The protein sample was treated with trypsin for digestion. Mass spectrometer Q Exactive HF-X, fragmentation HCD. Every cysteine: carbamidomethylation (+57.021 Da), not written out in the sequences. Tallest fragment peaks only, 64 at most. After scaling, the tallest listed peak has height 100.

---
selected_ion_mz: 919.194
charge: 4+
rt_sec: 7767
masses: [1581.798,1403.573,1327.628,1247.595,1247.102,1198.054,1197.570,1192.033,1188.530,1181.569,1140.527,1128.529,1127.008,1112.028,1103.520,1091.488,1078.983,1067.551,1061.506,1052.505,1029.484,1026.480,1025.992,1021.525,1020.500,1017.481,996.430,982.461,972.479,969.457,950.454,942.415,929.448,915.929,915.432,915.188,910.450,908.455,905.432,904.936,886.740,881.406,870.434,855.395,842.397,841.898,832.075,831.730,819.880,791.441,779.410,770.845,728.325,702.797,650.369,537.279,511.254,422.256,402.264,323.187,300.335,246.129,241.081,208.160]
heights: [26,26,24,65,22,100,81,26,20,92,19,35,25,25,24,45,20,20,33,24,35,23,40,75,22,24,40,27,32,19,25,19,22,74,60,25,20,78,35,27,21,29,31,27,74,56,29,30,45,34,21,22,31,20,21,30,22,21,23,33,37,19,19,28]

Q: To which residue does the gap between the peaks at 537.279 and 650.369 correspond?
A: A residue mass of 113.084, that of leucine or isoleucine (L/I), matches the observed gap of 113.090.

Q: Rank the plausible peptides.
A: R(+6.02)VDVEESEASSSVSISHSASATGNVCIEEIDVDGK(+4.03)
Match probability: 98%

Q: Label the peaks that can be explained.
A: 208.160 -> y2+, 323.187 -> y3+, 422.256 -> y4+, 511.254 -> b9++, 537.279 -> y5+, 650.369 -> y6+, 779.410 -> y7+, 831.730 -> b25+++, 908.455 -> y8+, 950.454 -> b8+, 982.461 -> b19++, 1017.481 -> b20-NH3++, 1021.525 -> y9+, 1025.992 -> b20++, 1052.505 -> b21-H2O++, 1061.506 -> b21++, 1091.488 -> b10-NH3+, 1103.520 -> y21++, 1112.028 -> b22++, 1140.527 -> b23++, 1181.569 -> y10+, 1188.530 -> b24-H2O++, 1197.570 -> b24++, 1247.102 -> b25++, 1581.798 -> b15+